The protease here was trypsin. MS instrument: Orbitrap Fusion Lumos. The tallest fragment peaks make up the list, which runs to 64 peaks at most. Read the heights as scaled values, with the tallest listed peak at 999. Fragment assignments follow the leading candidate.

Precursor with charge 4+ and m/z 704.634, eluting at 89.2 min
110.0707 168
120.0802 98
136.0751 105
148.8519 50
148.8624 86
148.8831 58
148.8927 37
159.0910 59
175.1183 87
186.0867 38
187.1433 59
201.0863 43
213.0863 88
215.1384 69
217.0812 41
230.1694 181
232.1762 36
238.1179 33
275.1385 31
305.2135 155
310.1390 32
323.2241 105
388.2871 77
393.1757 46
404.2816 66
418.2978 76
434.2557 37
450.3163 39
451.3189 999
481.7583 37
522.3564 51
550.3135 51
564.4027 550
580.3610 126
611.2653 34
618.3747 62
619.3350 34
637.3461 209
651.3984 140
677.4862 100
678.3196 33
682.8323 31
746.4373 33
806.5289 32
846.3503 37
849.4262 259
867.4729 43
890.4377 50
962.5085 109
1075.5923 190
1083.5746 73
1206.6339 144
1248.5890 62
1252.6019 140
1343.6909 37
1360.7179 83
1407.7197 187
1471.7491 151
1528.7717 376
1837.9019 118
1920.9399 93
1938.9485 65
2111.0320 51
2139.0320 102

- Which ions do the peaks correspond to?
  y1 +K(+304.21) = 451.32 | y2 +I = 564.40 | y3 +I = 677.49 | y4 +E = 806.53 | b3 +(+304.21)-GST = 550.31 | b4 +S = 637.35 | b6 +PD = 849.43 | b7 +L = 962.51 | b8 +L = 1075.59 | b9 +M = 1206.63 | b10 +H = 1343.69 | b11 +Q = 1471.75 | b12 +G = 1528.77 | b15 +PPD = 1837.90 | b16 +T = 1938.95 | b18 +AE = 2139.03 | b4-18 = 619.34 | b16-18 = 1920.94 | a18 = 2111.03 | internal QG = 186.09 | internal AE = 201.09 | internal PD = 213.09 | internal DT = 217.08 | internal PPD = 310.14 | internal PPDTAE = 611.27 | imm H = 110.07 | cleaved tag = 305.21

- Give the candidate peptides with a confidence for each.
  (+304.21)-GSTSPDLLMHQGPPDTAEIIK(+304.21)
ID confidence: very high, 99%

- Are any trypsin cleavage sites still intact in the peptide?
  None present.